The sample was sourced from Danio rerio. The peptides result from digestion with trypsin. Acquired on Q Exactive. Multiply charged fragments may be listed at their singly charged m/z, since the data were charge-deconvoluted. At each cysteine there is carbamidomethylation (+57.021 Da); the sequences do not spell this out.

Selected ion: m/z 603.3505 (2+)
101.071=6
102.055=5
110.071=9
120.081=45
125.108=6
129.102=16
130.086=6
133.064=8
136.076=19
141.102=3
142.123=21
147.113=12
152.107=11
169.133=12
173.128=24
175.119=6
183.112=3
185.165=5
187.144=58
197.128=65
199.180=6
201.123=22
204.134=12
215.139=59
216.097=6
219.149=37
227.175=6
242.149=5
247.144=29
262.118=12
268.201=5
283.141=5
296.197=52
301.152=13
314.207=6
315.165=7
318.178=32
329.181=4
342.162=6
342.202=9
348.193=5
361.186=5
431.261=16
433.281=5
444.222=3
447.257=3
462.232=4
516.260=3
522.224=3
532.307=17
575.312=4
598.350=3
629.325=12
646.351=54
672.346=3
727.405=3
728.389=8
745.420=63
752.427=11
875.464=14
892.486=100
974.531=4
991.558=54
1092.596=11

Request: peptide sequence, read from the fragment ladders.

The precursor is at m/z 603.3505, its charge is 2+, and its neutral mass is 1204.686 Da.

y ions in order from the C-terminus, measured from water plus a proton (19.018):
y1 147.113: +128.095 = K
y2 204.134: +57.021 = G
y3 318.178: +114.044 = N
y4 431.261: +113.083 = L/I
y5 532.307: +101.046 = T
y6 646.351: +114.044 = N
y7 745.420: +99.069 = V
y8 892.486: +147.066 = F
y9 991.558: +99.072 = V
y10 1092.596: +101.038 = T
End of the y ladder to MH+: 113.10 = L/I

b series, N-terminal end first, starting from the mass of a proton (1.007):
b2 215.139: +214.132 = a gap (could be L/I + T, in either order)
b3 314.207: +99.068 = V

The peptide assignment is LTVFVNTLNGK, for which the calculated mass is 1204.682 Da. Note that the steps do not separate L from I.

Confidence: 99%
Assignments:
ion	m/z
y1	147.113
y2	204.134
y3	318.178
y4	431.261
y5	532.307
y6	646.351
y7	745.420
y8	892.486
y9	991.558
y10	1092.596
b2	215.139
b3	314.207
y1-H2O	129.102
y1-NH3	130.086
y3-NH3	301.152
y6-NH3	629.325
y6-NH3++	315.165
y7-H2O	727.405
y7-NH3	728.389
y8-NH3	875.464
y9-NH3	974.531
b2-H2O	197.128
b3-H2O	296.197
a2	187.144
int. TV-CO	173.128
int. TV-H2O	183.112
int. TV	201.123
int. NT	216.097
int. VF-CO	219.149
int. VF	247.144
int. NTL	329.181
int. TVF	348.193
int. FVN	361.186
int. TVFV	447.257
int. FVNT	462.232
imm. F	120.081